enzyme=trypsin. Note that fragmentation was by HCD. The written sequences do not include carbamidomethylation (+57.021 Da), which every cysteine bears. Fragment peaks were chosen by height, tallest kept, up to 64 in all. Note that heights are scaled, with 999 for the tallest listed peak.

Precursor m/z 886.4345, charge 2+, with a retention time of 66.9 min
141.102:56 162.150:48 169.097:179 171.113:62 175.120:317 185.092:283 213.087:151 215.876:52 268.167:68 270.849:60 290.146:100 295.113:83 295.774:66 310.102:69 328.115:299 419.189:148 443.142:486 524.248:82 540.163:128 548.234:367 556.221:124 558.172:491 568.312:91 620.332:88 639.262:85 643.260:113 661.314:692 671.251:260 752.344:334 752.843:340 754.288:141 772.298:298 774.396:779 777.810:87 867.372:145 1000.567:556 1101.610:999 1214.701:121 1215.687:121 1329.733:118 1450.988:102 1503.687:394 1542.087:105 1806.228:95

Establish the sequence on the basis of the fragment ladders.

The 2+ precursor ion, m/z 886.4345, has neutral mass 1770.854 Da.

We read the y series from the C-terminus, starting from water plus a proton (19.018):
y1 175.120: +156.102 = R
y2 290.146: +115.026 = D
y3 419.189: +129.043 = E
y4 548.234: +129.045 = E
y5 661.314: +113.080 = L/I
y6 774.396: +113.082 = L/I
y8 1000.567: +226.171 = possibly L/I + L/I
y9 1101.610: +101.043 = T
y10 1214.701: +113.091 = L/I
y11 1329.733: +115.032 = D
Gap between the last y ion and the whole peptide (MH+): 442.13 = residues not identified by this step

b series, reading in from the N-terminus, initial value a proton (1.007):
b2 213.087: +212.080 = maybe D + P; order not shown
b3 328.115: +115.028 = D
b4 443.142: +115.027 = D
b5 558.172: +115.030 = D
b6 671.251: +113.079 = L/I
b7 772.298: +101.047 = T

Sequence with mass gaps: [gap 212.080]DDDLT[gap 226.171]LLEEDR. Read L as L or I.

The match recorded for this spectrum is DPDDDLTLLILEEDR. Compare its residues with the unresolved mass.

DP weighs 212.080, for the gap of 212.080.
LL weighs 226.168, for the gap of 226.171.
Calculated mass 1770.852 Da; observed 1770.854 Da.

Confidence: secure
Fragment annotation: y1 = 175.12; a2 = 185.09; b2 = 213.09; y2 = 290.15; b3-H2O = 310.10; b3 = 328.12; y3 = 419.19; b4 = 443.14; b5-H2O = 540.16; y4 = 548.23; b5 = 558.17; a6 = 643.26; y5 = 661.31; b6 = 671.25; b7-H2O = 754.29; b7 = 772.30; y6 = 774.40; b8-H2O = 867.37; y8 = 1000.57; y9 = 1101.61; y10 = 1214.70; y11 = 1329.73